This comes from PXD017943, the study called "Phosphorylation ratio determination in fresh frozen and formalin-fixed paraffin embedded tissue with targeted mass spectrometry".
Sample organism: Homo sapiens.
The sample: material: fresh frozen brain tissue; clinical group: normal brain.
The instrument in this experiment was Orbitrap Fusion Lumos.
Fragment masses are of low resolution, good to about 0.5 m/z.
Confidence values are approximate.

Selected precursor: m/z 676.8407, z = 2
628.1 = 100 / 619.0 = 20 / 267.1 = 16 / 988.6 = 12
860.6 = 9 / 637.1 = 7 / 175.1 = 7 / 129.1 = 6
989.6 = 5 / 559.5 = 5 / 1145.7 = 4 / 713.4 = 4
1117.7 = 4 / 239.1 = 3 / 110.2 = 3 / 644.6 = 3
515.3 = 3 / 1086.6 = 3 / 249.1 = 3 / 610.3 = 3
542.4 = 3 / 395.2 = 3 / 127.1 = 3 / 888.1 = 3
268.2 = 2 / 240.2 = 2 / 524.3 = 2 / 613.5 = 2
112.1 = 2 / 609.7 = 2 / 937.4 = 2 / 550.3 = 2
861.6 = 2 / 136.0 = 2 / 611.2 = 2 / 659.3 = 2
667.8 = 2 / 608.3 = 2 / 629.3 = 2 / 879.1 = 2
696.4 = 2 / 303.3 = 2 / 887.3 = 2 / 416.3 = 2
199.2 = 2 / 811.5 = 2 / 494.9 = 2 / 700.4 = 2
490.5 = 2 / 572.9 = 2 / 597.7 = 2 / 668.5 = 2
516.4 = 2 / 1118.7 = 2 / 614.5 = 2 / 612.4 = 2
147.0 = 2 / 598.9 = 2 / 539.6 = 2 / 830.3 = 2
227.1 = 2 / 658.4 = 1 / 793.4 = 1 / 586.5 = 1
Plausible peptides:
* HEKFS(+79.97)EVLKR - confident
Modified residues: phosphorylation on S5
Chemical formula: C57H94N17O19P
Theoretical neutral mass: 1351.6650 Da
Bonds covered: 8 of 9
From protein: Creatine kinase B-type (CKB, P12277)
Measured neutral mass: 1351.667 Da
Peak annotations: 175.1 [y1] | 239.1 [a2] | 249.1 [b2-H2O] | 267.1 [b2] | 395.2 [b3] | 515.3 [y4] | 524.3 [b4-H2O] | 542.4 [b4] | 559.5 [y9-H3PO4^2] | 608.3 [y9^2] | 628.1 [precursor-H3PO4^2] | 644.6 [y5] | 713.4 [y6-H3PO4] | 860.6 [y7-H3PO4] | 861.6 [y7-H3PO4+i] | 937.4 [b7] | 988.6 [y8-H3PO4] | 989.6 [y8-H3PO4+i] | 1086.6 [y8] | 1117.7 [y9-H3PO4] | 1118.7 [y9-H3PO4+i]